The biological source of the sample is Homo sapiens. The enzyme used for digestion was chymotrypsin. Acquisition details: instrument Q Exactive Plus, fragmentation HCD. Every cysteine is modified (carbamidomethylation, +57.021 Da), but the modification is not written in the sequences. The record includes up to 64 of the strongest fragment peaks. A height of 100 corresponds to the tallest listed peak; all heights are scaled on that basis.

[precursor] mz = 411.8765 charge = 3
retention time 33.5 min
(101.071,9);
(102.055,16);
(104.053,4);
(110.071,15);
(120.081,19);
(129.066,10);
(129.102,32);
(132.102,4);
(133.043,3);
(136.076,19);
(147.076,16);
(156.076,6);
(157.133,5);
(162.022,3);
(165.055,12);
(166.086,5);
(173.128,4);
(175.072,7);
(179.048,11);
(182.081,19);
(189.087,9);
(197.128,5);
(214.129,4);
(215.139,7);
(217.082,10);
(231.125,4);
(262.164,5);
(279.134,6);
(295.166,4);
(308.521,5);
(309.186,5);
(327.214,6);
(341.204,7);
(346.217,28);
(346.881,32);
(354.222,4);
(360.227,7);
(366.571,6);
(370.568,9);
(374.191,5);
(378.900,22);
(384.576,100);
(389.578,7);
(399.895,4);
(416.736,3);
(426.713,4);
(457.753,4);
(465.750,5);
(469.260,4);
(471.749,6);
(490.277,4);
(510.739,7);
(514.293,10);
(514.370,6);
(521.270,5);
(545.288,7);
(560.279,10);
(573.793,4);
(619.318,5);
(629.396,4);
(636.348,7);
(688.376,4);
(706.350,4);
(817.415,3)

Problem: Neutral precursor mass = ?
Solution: (m/z − 1.00728) × 3 = 1232.608 Da.

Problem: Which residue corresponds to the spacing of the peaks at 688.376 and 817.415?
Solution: The residue mass of glutamate (E) is 129.043, which matches the gap of 129.039.

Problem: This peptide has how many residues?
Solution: 10 residues in total.

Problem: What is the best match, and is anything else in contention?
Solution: SSELEKHQLY [high, 99%]

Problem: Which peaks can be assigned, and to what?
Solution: 101.071: Q immonium, 102.055: E immonium, 110.071: H immonium, 136.076: Y immonium, 147.076: a_2, 175.072: b_2, 182.081: y_1, 295.166: y_2, 465.750: y_7(2+), 521.270: y_8-H2O(2+), 560.279: y_4, 573.793: y_9(2+), 688.376: y_5, 817.415: y_6

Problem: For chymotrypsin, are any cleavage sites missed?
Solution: No cut occurred after L4 and L9, so the count is 2.

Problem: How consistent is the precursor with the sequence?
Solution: Error +3.2 ppm vs. calculated m/z 411.8752.